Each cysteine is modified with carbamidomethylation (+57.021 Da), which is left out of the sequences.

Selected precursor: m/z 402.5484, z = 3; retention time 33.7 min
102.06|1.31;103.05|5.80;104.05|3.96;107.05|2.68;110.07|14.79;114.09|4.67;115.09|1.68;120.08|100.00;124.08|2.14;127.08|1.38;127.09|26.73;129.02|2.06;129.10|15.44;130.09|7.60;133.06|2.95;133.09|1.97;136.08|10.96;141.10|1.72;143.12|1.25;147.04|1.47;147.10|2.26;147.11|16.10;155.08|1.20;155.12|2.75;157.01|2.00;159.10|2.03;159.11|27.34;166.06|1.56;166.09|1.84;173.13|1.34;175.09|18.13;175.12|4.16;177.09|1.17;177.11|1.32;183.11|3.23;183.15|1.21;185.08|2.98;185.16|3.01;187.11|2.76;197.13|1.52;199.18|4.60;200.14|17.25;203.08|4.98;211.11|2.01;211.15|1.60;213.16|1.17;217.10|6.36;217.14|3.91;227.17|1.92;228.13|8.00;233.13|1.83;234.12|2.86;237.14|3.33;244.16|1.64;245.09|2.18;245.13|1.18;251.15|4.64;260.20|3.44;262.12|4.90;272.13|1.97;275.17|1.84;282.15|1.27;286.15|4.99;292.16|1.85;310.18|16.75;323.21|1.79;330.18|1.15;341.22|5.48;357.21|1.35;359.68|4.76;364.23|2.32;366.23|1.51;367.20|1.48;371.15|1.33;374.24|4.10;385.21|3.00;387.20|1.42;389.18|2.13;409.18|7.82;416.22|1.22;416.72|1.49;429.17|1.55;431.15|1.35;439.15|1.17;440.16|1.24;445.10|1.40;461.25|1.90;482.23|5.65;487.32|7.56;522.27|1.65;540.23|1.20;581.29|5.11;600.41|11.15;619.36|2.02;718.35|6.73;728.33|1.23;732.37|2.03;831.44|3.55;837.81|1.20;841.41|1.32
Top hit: FNIIHVGDYK
ID confidence: 99%
Mods: none
Elemental formula: C57H84N14O15
Identified fragments: immonium F (120.08), y2 (310.18), y1 (147.11), y1-H2O (129.10), immonium H (110.07), immonium Y (136.08), int. HVGD (409.18), y1-NH3 (130.09), y6 (718.35), y4 (482.23), int. NII (341.22), y5 (581.29), b2 (262.12), y6 2+ (359.68), y7 (831.44), a2 (234.12), int. IIH (364.23), b2-NH3 (245.09), int. VGD (272.13), y2-H2O (292.16), y7 2+ (416.22)

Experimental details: The proteins underwent trypsin digestion. Run on Q Exactive HF, fragmented with HCD.